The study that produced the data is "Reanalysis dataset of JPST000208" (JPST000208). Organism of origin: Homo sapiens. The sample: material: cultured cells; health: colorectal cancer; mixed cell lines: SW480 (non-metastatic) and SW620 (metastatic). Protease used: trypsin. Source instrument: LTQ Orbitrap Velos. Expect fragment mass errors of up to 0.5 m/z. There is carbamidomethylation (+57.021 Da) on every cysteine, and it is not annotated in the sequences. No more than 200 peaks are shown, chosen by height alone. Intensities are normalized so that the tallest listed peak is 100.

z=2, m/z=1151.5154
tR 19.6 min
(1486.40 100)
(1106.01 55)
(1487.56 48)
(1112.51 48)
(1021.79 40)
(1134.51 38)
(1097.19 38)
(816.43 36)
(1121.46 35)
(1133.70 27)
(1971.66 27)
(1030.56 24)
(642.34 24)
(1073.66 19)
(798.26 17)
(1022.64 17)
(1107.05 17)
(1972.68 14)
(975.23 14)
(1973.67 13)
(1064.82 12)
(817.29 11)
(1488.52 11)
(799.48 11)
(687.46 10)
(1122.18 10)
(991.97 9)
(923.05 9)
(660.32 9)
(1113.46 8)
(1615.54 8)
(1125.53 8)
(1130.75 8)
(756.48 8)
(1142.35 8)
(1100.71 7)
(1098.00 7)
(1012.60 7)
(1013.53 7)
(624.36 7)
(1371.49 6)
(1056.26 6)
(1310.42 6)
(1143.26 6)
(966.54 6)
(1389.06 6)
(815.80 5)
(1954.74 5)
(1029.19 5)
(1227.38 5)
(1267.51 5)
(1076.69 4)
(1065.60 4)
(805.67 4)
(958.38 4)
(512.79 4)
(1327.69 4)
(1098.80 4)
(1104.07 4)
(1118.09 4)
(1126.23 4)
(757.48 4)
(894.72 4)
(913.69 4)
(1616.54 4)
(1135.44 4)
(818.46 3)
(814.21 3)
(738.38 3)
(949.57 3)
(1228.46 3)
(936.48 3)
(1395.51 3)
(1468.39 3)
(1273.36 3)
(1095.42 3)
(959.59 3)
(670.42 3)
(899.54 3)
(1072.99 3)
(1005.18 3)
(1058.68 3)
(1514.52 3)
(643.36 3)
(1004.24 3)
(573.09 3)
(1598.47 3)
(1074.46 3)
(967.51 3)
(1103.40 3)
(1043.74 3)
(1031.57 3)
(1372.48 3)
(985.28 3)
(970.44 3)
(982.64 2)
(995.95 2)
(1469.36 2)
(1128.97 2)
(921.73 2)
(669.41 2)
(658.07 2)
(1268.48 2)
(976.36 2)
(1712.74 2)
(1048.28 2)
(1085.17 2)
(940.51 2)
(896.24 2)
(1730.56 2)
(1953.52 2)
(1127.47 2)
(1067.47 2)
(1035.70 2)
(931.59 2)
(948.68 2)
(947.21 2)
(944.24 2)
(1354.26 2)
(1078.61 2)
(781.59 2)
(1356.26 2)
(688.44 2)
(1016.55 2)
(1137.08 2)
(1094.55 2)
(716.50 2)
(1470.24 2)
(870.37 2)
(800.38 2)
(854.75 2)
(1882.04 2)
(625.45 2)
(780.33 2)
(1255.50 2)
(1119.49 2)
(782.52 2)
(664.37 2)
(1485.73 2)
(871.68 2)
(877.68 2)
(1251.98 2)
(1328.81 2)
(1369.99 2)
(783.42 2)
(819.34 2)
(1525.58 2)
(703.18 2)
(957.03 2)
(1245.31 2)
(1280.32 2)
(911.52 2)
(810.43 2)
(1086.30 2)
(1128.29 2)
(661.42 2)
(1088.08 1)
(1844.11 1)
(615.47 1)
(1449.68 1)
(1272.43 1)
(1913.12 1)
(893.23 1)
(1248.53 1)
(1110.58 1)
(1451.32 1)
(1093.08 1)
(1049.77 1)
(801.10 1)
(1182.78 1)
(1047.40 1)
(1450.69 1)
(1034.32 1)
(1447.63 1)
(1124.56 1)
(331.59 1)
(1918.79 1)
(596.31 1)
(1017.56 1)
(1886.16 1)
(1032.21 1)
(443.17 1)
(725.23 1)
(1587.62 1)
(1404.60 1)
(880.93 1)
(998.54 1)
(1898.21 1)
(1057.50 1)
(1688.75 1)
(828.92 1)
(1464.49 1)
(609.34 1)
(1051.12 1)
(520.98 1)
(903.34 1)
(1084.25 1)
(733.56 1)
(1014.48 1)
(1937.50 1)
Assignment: LEQSGCYHHCVDENIERR
Certainty: firm, 99%
PTMs: only the fixed ones; Chemical formula: C93H144N32O33S2; Error: +6.4 ppm; Protein's organism: Homo sapiens; Measured neutral mass: 2301.016 Da; Order not shown by the fragments: L1-S4, G5-H8, N14-E16
Explained peaks: y5-H2O = 669.41 | y5-NH3 = 670.42 | y5 = 687.46 | y5 iso1 = 688.44 | y6 = 816.43 | y6 iso1 = 817.29 | y14(2+) = 923.05 | y7 = 931.59 | b8-NH3 = 958.38 | b8 = 975.23 | b8 iso1 = 976.36 | y8-H2O = 1012.60 | y8 = 1030.56 | y8 iso1 = 1031.57 | b17(2+) = 1064.82 | b9-NH3 = 1095.42 | b9 = 1112.51 | b9 iso1 = 1113.46 | y10 = 1327.69 | y10 iso1 = 1328.81 | b11 = 1371.49 | b11 iso1 = 1372.48 | b12 = 1486.40 | b12 iso1 = 1487.56 | b13 = 1615.54 | b13 iso1 = 1616.54 | b14-NH3 = 1712.74 | b16-NH3 = 1954.74 | b16 = 1971.66 | b16 iso1 = 1972.68